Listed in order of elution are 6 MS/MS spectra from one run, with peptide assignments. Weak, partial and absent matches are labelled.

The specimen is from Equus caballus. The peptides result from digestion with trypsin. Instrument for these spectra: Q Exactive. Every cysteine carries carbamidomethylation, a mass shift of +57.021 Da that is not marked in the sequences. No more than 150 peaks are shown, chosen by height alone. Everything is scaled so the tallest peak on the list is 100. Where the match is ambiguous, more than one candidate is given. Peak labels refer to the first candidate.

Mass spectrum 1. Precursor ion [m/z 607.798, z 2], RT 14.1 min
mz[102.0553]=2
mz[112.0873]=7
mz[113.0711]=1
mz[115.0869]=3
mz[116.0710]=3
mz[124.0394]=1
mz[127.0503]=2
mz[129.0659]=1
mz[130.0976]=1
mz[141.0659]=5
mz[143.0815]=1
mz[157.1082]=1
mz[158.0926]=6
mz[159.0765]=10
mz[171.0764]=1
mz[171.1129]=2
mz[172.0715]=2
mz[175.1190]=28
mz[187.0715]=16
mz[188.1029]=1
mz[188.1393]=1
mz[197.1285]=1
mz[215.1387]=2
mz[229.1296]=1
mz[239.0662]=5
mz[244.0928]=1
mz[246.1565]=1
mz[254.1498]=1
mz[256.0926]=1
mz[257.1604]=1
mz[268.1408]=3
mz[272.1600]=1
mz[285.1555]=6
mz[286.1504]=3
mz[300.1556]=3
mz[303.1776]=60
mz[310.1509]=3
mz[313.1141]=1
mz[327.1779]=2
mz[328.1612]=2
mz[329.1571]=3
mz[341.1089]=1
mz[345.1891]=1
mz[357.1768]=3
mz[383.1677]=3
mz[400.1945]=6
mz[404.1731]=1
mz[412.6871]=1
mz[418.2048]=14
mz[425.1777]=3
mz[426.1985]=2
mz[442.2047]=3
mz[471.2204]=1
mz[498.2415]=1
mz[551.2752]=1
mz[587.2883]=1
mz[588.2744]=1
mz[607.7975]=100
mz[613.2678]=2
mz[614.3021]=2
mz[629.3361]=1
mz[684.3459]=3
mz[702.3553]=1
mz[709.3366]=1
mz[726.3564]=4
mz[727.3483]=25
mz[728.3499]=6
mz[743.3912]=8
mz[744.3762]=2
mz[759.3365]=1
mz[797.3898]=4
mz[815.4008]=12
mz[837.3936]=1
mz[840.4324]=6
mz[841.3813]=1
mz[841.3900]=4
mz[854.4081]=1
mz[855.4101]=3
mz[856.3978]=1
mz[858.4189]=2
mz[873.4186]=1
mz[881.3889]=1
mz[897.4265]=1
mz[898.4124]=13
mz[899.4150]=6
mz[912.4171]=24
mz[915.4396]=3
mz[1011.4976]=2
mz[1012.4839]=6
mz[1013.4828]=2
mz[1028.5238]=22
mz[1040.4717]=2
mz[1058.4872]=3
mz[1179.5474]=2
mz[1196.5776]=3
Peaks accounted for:
175.1190: y1
246.1565: y2
303.1776: y3
418.2048: y4
744.3762: y7
858.4189: y8
915.4396: y9
1028.5238: y10
187.0715: b2
300.1556: b3
357.1768: b4
471.2204: b5
797.3898: b8
912.4171: b9
1040.4717: b11
157.1082: y1-H2O
158.0926: y1-NH3
229.1296: y2-NH3
286.1504: y3-NH3
400.1945: y4-H2O
614.3021: y6-NH3
727.3483: y7-NH3
841.3900: y8-NH3
897.4265: y9-H2O
898.4124: y9-NH3
1011.4976: y10-NH3
159.0765: a2
272.1600: a3
1012.4839: a11
607.7975: p^2
129.0659: internal GA
143.0815: internal P[Oxidation]G-CO
171.0764: internal P[Oxidation]G
171.1129: internal IG
172.0715: internal GN
244.0928: internal DGA
285.1555: internal IGN
327.1779: internal P[Oxidation]GR
329.1571: internal GRD
442.2047: internal P[Oxidation]GRD
102.0553: imm. E
112.0873: imm. R-NH3
728.3499: y7-NH3+i
899.4150: y9-NH3+i
1013.4828: a11+i
Best hit: GEIGNP[Oxidation]GRDGAR
Est. probability: 75%
Measured neutral mass: 1213.581 Da

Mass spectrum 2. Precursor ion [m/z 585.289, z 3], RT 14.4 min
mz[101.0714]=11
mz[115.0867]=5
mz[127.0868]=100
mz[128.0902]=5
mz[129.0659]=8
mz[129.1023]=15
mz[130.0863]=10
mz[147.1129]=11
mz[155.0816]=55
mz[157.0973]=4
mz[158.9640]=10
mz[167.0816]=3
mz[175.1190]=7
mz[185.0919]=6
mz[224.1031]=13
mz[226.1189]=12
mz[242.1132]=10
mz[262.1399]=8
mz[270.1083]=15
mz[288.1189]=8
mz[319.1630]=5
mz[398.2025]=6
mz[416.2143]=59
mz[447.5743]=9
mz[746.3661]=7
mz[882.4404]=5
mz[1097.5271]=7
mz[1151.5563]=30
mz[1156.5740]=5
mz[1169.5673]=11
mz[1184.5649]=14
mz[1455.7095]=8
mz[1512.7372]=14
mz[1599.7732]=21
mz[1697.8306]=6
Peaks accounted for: none made
Best hit: no peptide assigned
Measured neutral mass: 1752.845 Da

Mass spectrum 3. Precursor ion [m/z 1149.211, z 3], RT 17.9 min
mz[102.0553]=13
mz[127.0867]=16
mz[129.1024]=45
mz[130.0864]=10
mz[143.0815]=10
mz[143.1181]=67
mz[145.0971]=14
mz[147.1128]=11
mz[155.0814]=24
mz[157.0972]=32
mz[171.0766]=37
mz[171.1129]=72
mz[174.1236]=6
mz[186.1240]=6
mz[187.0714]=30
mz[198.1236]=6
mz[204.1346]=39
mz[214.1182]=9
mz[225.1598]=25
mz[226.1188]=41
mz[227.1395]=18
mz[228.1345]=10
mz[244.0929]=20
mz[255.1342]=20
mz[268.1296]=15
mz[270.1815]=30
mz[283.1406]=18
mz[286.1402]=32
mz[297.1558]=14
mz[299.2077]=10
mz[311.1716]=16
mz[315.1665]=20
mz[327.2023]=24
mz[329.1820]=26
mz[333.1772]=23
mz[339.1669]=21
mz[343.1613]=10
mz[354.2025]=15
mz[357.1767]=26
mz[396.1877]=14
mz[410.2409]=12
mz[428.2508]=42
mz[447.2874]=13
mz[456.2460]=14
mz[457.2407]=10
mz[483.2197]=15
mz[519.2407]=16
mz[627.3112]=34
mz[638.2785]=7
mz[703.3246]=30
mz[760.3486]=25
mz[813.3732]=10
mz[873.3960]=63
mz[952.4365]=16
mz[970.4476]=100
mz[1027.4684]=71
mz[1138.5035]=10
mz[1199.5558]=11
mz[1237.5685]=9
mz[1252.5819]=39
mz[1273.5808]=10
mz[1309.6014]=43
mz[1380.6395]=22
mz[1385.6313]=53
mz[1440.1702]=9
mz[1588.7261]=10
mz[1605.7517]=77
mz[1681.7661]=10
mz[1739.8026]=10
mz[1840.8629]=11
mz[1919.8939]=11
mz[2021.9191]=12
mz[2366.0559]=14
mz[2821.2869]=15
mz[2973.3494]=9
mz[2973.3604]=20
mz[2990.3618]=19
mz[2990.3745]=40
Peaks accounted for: none made
Best hit: no reliable match
Measured neutral mass: 3444.611 Da

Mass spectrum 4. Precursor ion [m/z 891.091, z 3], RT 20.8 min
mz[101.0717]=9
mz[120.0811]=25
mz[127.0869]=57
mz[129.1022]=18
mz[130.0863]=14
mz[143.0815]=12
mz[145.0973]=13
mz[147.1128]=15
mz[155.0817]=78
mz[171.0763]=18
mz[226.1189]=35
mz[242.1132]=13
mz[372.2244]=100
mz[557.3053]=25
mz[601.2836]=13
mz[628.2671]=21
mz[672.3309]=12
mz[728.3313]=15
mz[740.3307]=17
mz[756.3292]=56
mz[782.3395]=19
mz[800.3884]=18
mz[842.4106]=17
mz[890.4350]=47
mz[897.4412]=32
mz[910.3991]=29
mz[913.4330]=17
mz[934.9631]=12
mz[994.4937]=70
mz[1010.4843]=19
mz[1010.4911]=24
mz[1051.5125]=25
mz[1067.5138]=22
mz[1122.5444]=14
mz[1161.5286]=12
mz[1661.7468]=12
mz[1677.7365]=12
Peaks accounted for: none made
Best hit: no reliable match
Measured neutral mass: 2670.251 Da

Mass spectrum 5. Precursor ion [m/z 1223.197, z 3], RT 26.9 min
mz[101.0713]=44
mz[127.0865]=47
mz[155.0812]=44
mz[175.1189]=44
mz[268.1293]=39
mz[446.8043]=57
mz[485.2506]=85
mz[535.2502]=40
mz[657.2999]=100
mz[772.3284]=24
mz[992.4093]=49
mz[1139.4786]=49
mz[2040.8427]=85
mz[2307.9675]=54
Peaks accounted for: none made
Best hit: none found
Measured neutral mass: 3666.569 Da

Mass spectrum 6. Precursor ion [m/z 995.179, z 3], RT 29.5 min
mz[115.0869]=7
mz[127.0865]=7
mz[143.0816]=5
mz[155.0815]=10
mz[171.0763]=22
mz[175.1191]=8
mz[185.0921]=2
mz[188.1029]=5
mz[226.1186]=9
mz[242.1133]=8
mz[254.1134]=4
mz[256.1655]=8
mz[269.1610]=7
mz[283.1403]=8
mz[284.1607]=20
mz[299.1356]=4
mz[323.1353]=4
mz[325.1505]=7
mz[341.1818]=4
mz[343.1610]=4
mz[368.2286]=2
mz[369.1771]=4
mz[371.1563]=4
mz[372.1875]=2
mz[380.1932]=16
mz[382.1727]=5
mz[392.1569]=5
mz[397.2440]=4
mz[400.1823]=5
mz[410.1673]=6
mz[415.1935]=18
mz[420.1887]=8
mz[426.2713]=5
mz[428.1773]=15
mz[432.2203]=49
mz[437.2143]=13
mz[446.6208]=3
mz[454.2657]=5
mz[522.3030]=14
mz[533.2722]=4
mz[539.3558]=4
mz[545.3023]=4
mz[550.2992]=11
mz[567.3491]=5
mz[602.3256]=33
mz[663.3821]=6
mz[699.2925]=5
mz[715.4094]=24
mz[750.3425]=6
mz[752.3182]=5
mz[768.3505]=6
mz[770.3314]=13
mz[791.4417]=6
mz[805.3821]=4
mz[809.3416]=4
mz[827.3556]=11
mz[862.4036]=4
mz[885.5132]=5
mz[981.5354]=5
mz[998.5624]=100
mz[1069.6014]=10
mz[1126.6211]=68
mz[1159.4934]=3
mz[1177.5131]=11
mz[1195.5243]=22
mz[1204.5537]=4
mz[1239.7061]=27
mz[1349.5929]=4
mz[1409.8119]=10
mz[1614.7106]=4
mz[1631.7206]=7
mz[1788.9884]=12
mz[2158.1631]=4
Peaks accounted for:
175.1191: y1
432.2203: y4
545.3023: y5
602.3256: y6
715.4094: y7
885.5132: y9
998.5624: y10
1069.6014: y11
1126.6211: y12
1239.7061: y13
1409.8119: y15
1788.9884: y19
155.0815: b2
242.1133: b3
299.1356: b4
428.1773: b5
699.2925: b8
770.3314: b9
827.3556: b10
1195.5243: b14
1349.5929: b16
1631.7206: b19
415.1935: y4-NH3
981.5354: y10-NH3
410.1673: b5-H2O
752.3182: b9-H2O
809.3416: b10-H2O
1177.5131: b14-H2O
1614.7106: b19-NH3
127.0865: a2
400.1823: a5
143.0816: internal P[Oxidation]G-CO
171.0763: internal P[Oxidation]G
185.0921: internal PS
226.1186: internal PQ
283.1403: internal GPQ
284.1607: internal P[Oxidation]GI
325.1505: internal GPP[Oxidation]G
341.1818: internal GLP[Oxidation]G
343.1610: internal P[Oxidation]GTA
369.1771: internal PP[Oxidation]GT
371.1563: internal PSGE
380.1932: internal PGPQ
397.2440: internal P[Oxidation]GIL
437.2143: internal PGPQG
454.2657: internal P[Oxidation]GILG
550.2992: internal PGPQGL
567.3491: internal P[Oxidation]GILGL
Best hit: GPSGEP[Oxidation]GTAGPP[Oxidation]GTPGPQGLLGAP[Oxidation]GILGLP[Oxidation]GSR
Est. probability: 70%
Measured neutral mass: 2982.515 Da